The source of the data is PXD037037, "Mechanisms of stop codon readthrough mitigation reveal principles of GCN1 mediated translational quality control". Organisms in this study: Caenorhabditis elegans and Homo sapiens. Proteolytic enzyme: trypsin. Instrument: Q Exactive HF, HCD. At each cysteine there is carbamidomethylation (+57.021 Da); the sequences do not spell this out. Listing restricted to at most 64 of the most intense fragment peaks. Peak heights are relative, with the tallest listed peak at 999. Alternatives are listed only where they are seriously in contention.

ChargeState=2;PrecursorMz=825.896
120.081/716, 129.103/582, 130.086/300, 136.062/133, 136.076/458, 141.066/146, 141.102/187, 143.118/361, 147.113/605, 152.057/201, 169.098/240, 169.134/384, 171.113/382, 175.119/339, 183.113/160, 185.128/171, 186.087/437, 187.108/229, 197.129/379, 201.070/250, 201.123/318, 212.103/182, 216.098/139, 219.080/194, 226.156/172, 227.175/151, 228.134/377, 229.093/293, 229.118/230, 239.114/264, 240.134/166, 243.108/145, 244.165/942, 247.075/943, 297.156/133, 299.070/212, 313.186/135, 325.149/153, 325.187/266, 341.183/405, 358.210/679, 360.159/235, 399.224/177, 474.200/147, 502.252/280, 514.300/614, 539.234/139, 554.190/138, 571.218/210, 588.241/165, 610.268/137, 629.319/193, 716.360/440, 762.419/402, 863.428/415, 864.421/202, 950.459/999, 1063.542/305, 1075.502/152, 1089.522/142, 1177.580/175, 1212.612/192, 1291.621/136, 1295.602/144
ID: MDLNNLSFSDGVNPK (prob. 99%)
Modifications: none
Intensity explained: 58%
Bond coverage: 12 of 14
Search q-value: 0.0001
Source protein: Teneurin-m (CELE_Y106G6G.4, Q9XWA9)
Protein positions: 61-75
Organism: Caenorhabditis elegans
Observed mass: 1649.777 Da
Matched peaks: 950.459 -> y9, 247.075 -> b2, 244.165 -> y2, 120.081 -> immonium F, 358.210 -> y3, 514.300 -> y5, 147.113 -> y1, 129.103 -> y1-H2O, 716.360 -> y7, 863.428 -> y8, 341.183 -> y3-NH3, 228.134 -> internal LN, 201.123 -> internal LS, 1063.542 -> y10, 130.086 -> y1-NH3, 229.093 -> internal NN, 360.159 -> b3, 229.118 -> internal DL, 571.218 -> b5-NH3, 219.080 -> a2, 629.319 -> y6, 212.103 -> internal NP, 1177.580 -> y11, 226.156 -> y2-H2O, 588.241 -> b5, 183.113 -> internal LS-H2O, 474.200 -> b4, 1291.621 -> y12